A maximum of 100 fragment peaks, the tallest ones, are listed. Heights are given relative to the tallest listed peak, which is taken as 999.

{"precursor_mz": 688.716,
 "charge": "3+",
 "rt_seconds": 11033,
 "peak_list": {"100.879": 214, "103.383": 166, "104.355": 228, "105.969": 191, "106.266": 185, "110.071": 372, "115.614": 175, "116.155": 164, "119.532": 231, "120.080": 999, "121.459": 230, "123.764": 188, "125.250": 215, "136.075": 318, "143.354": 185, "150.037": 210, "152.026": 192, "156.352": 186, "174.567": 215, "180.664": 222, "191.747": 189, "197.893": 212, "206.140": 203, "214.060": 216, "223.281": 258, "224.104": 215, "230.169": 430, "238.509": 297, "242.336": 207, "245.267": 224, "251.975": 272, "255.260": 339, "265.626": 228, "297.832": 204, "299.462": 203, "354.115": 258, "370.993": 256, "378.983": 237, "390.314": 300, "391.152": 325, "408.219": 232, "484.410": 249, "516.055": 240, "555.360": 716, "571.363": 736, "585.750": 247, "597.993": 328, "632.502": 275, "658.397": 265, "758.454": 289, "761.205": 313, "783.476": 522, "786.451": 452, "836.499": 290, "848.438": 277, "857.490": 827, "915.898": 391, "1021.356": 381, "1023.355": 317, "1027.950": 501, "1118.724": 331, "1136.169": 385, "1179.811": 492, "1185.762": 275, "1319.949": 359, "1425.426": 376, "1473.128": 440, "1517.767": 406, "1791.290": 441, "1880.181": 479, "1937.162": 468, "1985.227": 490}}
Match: [TMT6plex]-VIESQAFNYLDAPVLR - probable, 90%
PTMs: a TMT 6/10/11-plex tag on the N-terminus | Formula: C92[13C]4H151N22[15N]O27 | Matched intensity: 24% | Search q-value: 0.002 | Protein match: Pyruvate dehydrogenase E1 component subunit beta (MGAL_10B004524, A0A8B6FHZ6) | Residues: 311-326 | Species: Mytilus galloprovincialis | Precursor neutral mass: 2063.126 Da | Order not shown by the fragments: V1-E3, F7-Y9, L10-D11, A12-R16
Ions assigned: 555.360: y5; 783.476: y7 +LD; 571.363: b3 +[TMT6plex]-VIE; 658.397: b4 +S; 786.451: b5 +Q; 857.490: b6 +A; 758.454: a5; 120.080: imm F; 136.075: imm Y; 230.169: cleaved tag

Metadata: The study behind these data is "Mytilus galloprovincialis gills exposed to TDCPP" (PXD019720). The sample analysed here came from Mytilus galloprovincialis. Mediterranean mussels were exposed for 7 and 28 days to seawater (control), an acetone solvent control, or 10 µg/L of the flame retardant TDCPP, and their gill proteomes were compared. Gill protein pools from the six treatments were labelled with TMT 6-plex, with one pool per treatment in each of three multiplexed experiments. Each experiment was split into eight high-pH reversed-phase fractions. Sample details: run type: fraction series; material: gills; mixed conditions: control, solvent control (acetone) and TDCPP 10 µg/L at 7 and 28 days; extract: high pH reversed-phase peptide fraction; fraction: fraction 5. enzyme=trypsin. Spectra were acquired on LTQ Orbitrap Elite.